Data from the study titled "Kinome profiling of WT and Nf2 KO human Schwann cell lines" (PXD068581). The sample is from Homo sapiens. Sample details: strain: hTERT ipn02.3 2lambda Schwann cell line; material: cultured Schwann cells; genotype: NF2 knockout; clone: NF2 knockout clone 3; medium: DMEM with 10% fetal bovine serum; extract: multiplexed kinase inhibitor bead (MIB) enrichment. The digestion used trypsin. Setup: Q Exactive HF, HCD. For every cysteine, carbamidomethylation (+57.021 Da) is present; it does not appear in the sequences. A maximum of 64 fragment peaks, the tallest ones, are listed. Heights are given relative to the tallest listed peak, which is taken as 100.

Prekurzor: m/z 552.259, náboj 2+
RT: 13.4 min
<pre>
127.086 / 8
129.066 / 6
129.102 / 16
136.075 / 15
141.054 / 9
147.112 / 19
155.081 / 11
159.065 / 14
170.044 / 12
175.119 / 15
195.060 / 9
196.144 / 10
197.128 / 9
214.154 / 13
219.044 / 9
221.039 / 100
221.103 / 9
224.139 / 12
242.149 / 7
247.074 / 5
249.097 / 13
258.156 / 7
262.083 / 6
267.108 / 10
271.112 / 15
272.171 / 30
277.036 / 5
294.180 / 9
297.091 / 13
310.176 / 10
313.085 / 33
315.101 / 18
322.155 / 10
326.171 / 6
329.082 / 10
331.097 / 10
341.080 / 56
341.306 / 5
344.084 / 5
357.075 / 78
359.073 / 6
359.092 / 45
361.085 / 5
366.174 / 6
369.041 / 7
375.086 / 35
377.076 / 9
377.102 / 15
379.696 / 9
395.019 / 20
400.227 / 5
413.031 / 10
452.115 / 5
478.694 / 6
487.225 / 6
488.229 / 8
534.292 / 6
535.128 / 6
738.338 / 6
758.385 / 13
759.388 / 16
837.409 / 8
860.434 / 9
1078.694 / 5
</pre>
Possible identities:
* EHVNNTDFK - 55%
Observed mass: 1102.503 Da
Ion assignments: 147.112 y1 | 129.102 y1-H2O | 249.097 b2-H2O | 267.108 b2 | 294.180 y2 | 837.409 y7 | 366.174 b3 | 738.338 y6